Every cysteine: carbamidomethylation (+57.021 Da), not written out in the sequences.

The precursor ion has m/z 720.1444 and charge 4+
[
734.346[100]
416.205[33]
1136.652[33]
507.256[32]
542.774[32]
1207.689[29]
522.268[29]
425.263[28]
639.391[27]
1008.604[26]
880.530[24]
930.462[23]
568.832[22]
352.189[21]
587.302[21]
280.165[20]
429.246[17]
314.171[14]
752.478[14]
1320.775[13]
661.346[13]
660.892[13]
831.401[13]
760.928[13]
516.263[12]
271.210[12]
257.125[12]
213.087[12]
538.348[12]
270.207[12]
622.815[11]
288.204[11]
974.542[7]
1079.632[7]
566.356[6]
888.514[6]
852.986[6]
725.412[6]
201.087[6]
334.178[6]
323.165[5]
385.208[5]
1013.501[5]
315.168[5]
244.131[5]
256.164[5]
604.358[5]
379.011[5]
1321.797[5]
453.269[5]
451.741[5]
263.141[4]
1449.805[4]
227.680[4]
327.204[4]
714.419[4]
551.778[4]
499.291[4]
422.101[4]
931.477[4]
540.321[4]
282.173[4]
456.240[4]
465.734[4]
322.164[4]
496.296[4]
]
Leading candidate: RTTYPDPVTAAALAELAGAQQITIHLR 0.99
Chemical formula: C127H209N37O39
Calculated monoisotopic mass: 2876.5508 Da
Precursor mass error: -0.8 ppm
Cleavages seen: 21 of 26
Source protein: Pyridoxine 5'-phosphate synthase (pdxJ, Q1D499)
Species: Myxococcus xanthus
Observed mass: 2876.548 Da
Order taken from the database: R1-Y4, P5-D6, L26-R27
Ion assignments: internal-AE (201.087), internal-PD (213.087), internal-TAA (244.131), internal-AAL (256.164), internal-QQ (257.125), y2 (288.204), internal-LAE (314.171), internal-TAAA (315.168), internal-AAAL (327.204), internal-ALAE (385.208), b7^2 (416.205), y3 (425.263), b8^2 (465.734), y8-NH3^2 (496.296), b9-H2O^2 (507.256), b9^2 (516.263), b4 (522.268), y4 (538.348), y9^2 (540.321), b10-H2O^2 (542.774), b10^2 (551.778), y10^2 (568.832), b11^2 (587.302), y11^2 (604.358), b12^2 (622.815), y5 (639.391), y12^2 (660.892), y13^2 (725.412), b6 (734.346), y6 (752.478), y14^2 (760.928), b7 (831.401), y16^2 (852.986), y7 (880.530), y17^2 (888.514), b8 (930.462), y19^2 (974.542), y8 (1008.604), b9-H2O (1013.501), y9 (1079.632), y10 (1136.652), y11 (1207.689), y12 (1320.775), y13 (1449.805)

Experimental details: Taxon: Myxococcus xanthus DK 1622. Sample conditions: strain: DK1622 derivative. Enzyme: trypsin. Instrument = Q Exactive.